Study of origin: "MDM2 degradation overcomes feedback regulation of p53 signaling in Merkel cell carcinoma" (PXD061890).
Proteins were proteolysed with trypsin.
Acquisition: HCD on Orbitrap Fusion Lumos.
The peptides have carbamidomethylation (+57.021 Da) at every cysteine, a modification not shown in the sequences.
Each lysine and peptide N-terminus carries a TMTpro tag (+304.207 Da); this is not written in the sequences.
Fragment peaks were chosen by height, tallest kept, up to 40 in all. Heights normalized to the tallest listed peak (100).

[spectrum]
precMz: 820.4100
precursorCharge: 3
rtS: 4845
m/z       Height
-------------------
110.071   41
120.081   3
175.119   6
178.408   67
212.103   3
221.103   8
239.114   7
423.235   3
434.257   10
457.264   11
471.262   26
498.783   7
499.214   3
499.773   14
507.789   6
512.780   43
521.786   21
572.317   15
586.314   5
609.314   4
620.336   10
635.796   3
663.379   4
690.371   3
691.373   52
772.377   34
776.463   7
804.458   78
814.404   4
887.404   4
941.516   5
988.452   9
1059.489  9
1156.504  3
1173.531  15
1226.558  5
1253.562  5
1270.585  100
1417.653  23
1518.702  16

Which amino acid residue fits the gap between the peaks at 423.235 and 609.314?
A difference of 186.079 is observed; it matches tryptophan (W), residue mass 186.079.

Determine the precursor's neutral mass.
2458.208 Da, from (m/z − 1.00728) × 3.

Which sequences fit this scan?
EWALHTFPNATDYWTFR (prob. 99%)

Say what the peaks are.
y1+ = 175.119; y3+ = 423.235; y4+ = 609.314; y5+ = 772.377; y6+ = 887.404; y7+ = 988.452; y8+ = 1059.489; y9+ = 1173.531; y10+ = 1270.585; y10++ = 635.796; y11+ = 1417.653; y12+ = 1518.702; b1+ = 434.257; b2+ = 620.336; b3+ = 691.373; b4+ = 804.458; b5+ = 941.516; b5++ = 471.262; b6++ = 521.786; y9-NH3+ = 1156.504; y10-NH3+ = 1253.562; b6-H2O++ = 512.780; b7-H2O++ = 586.314; a3+ = 663.379; a4+ = 776.463; precursor-H2O+++ = 814.404; internal PN = 212.103; internal HT-H2O = 221.103; internal HT = 239.114; internal PNATD = 499.214; immonium H = 110.071; immonium F = 120.081

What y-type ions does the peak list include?
y1, y3, y4, y5, y6, y7, y8, y9, y10, y11 and y12.

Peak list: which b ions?
b1, b2, b3, b4, b5 and b6.

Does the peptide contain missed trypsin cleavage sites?
Zero.